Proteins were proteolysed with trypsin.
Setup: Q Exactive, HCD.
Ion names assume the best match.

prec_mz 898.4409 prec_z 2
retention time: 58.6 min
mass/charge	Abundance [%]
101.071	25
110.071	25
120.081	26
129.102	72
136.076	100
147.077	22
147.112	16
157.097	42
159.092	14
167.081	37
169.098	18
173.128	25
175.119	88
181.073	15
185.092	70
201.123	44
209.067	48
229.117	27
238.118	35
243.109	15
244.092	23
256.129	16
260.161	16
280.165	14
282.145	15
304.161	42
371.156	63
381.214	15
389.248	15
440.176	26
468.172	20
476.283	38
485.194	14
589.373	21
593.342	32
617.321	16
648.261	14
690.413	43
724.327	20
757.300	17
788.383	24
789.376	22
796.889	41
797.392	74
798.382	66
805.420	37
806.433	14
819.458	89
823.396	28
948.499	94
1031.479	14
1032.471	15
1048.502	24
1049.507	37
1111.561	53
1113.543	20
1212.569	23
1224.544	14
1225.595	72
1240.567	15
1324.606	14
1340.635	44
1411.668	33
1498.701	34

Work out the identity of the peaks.
136.076 imm. Y | 157.097 int. SP-CO | 167.081 int. SP-H2O | 173.128 a2 | 175.119 y1 | 185.092 int. SP | 201.123 b2 | 238.118 int. PSA-H2O | 256.129 int. PSA | 280.165 b3-H2O | 371.156 int. PSAD | 389.248 y3 | 476.283 y4 | 648.261 int. PSADNY | 690.413 y6 | 789.376 y14-H2O++ | 798.382 y14++ | 819.458 y7 | 948.499 y8 | 1111.561 y9 | 1225.595 y10 | 1340.635 y11 | 1411.668 y12 | 1498.701 y13

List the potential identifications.
ISPSADNYEETLSTLR, probability 99%

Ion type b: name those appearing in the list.
b2.

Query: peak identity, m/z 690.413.
The peak at m/z 690.413 comes from y6, that is, the last 6 residues (TLSTLR), charge 1+.

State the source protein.
Kinesin heavy chain 73, isoform E (Khc-73, A0A0B4KFR5), residues 329 to 344; number of other genes with the same peptide: 1.

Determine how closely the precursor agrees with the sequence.
Taking 898.4391 as the calculated m/z, the error equals +2.0 ppm.